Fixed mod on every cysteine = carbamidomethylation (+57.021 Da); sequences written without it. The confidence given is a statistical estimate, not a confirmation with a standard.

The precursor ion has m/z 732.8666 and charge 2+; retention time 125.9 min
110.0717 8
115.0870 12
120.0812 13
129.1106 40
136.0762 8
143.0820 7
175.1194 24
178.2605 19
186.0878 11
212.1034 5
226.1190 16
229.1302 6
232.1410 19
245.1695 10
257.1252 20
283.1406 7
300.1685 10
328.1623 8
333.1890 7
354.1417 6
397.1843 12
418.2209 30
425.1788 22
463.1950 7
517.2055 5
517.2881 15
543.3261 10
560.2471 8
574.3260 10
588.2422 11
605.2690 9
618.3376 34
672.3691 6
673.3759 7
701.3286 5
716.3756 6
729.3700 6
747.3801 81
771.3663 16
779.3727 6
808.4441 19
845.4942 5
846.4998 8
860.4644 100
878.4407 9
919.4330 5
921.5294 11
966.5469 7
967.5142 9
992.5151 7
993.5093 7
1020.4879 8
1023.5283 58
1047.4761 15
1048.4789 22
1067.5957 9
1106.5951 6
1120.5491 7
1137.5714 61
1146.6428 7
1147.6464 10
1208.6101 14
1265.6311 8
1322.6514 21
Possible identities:
1. AAGGANYIETVWGR: 0.99
Modifications: none; Precursor mass error: +2.0 ppm; Explained intensity: 61%; Protein's organism: Rhizobium etli; Precursor neutral mass: 1463.719 Da; Residues whose order the peaks leave open: none
Assigned peaks: 860.4644 [y7+]; 747.3801 [y6+]; 1137.5714 [y9+]; 1023.5283 [y8+]; 618.3376 [y5+]; 418.2209 [y3+]; 175.1194 [y1+]; 425.1788 [b6-NH3+]; 1322.6514 [y12+]; 257.1252 [b4+]; 232.1410 [y2+]; 517.2881 [y4+]; 1208.6101 [y10+]; 115.0870 [a2+]; 186.0878 [internal AN]; 588.2422 [b7-NH3+]; 300.1685 [a5+]; 605.2690 [b7+]; 136.0762 [Y immonium]; 1265.6311 [y11+]; 328.1623 [b5+]; 143.0820 [b2+]; 1120.5491 [y9-NH3+]; 229.1302 [a4+]; 729.3700 [y6-H2O+]; 701.3286 [b8-NH3+]

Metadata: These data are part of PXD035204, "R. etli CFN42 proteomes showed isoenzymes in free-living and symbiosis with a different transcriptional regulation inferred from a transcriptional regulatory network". The sample was taken from Rhizobium etli CFN 42. Sample details: strain: CFN42; material: free-living cells; setting: free-living culture; time: 6 h growth; medium: minimal medium with ammonium chloride and succinate. Protease: trypsin. Measured on LTQ (HCD).